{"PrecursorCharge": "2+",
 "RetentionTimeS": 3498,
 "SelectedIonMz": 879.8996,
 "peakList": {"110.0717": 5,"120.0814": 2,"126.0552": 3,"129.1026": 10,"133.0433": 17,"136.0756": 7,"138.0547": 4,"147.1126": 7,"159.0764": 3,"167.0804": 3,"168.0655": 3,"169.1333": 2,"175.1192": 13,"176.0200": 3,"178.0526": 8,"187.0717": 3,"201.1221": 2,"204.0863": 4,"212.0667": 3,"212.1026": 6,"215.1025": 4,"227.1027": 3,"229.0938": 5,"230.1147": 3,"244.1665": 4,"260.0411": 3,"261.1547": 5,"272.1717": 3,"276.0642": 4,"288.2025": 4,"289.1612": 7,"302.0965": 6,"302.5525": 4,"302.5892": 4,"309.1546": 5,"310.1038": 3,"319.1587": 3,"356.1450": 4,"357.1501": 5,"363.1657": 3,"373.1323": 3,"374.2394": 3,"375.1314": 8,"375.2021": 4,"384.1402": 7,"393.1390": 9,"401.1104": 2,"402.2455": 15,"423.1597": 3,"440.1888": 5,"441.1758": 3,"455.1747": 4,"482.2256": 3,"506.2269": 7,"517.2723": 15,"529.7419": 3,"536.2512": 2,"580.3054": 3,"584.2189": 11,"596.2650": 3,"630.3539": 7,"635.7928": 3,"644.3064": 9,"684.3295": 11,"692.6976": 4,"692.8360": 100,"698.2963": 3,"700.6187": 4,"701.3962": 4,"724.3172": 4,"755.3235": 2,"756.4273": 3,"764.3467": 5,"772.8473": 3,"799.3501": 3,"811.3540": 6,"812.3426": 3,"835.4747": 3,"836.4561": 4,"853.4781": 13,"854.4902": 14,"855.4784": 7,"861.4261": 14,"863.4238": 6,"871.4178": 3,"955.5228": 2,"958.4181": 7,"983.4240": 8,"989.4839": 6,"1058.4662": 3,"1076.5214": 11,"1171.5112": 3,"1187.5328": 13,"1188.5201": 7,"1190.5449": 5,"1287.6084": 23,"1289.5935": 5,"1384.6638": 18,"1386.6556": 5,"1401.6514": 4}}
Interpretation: VDC(cam)PPNSQC(cam)AIDINR
Confidence: confident, 99%
PTMs: carbamidomethylation on C3 and carbamidomethylation on C9
Error: +1.2 ppm
Bonds covered: 13 of 14
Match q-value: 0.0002
Species: Tenebrio molitor
Measured neutral mass: 1757.785 Da
Order not shown by the fragments: V1-D2
Marked peaks: 175.1192 -> y1 +R | 289.1612 -> y2 +N | 402.2455 -> y3 +I | 517.2723 -> y4 +D | 630.3539 -> y5 +I | 701.3962 -> y6 +A | 861.4261 -> y7 +C(cam) | 989.4839 -> y8 +Q | 1076.5214 -> y9 +S | 1190.5449 -> y10 +N | 1287.6084 -> y11 +P | 644.3064 -> y11 2+ | 1384.6638 -> y12 +P | 692.8360 -> y12 2+ | 772.8473 -> y13 2+ +C(cam) | 215.1025 -> b2 +VD | 375.1314 -> b3 +C(cam) | 635.7928 -> y11-NH3 2+ | 684.3295 -> y12-NH3 2+ | 764.3467 -> y13-NH3 2+ | 212.1026 -> internal PN | 276.0642 -> internal DC(cam) | 309.1546 -> internal PPN | 133.0433 -> imm C(cam)

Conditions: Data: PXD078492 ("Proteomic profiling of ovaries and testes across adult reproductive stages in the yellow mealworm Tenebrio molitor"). Species sampled: Tenebrio molitor. Conditions of this sample: material: ovary; time: 1 days post-eclosion. The protein sample was treated with trypsin for digestion. Instrument: Q Exactive HF (fragmentation by HCD).